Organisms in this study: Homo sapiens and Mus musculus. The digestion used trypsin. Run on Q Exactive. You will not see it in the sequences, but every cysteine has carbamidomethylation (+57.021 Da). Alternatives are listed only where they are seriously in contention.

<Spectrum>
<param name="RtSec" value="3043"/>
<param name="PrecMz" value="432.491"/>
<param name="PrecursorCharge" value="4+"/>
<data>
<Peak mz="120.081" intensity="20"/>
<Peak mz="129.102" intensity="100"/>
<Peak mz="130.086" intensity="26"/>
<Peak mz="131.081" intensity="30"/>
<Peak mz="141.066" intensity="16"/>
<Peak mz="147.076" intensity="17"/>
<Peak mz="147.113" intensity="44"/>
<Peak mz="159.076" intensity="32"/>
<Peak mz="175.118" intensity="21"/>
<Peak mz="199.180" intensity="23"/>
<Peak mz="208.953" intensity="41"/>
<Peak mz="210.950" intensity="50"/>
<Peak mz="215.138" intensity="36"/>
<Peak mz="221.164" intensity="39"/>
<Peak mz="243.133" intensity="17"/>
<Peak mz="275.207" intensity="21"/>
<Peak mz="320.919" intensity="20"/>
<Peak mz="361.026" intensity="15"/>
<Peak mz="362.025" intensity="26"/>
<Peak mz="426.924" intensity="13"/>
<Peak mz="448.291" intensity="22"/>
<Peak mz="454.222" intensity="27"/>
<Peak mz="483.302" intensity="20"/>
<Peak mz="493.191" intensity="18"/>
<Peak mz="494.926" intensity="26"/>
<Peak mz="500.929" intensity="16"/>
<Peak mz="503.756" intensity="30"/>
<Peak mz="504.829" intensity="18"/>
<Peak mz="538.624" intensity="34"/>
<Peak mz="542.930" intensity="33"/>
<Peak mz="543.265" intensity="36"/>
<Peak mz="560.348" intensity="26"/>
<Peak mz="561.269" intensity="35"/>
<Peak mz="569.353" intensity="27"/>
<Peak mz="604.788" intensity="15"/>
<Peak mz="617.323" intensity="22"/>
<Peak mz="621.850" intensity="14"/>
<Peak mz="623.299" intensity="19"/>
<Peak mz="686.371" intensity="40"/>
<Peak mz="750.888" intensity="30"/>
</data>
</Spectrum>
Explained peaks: y1-H2O at 129.102, y1-NH3 at 130.086, y1 at 147.113, a2 at 199.180, y13+++ at 500.929, y14+++ at 538.624, y6 at 617.323, y11++ at 621.850, y12++ at 686.371, y13++ at 750.888
Proposed sequence: ILEENNRKIAEAQAK
Certainty: fairly confident, 90%
Elemental formula: C73H127N23O25
Calculated mass: 1725.9373 Da
Matched intensity: 31%
Cleavages seen: 6 of 14
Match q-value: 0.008
Stretches of unproven order: N5-I9, A10-A14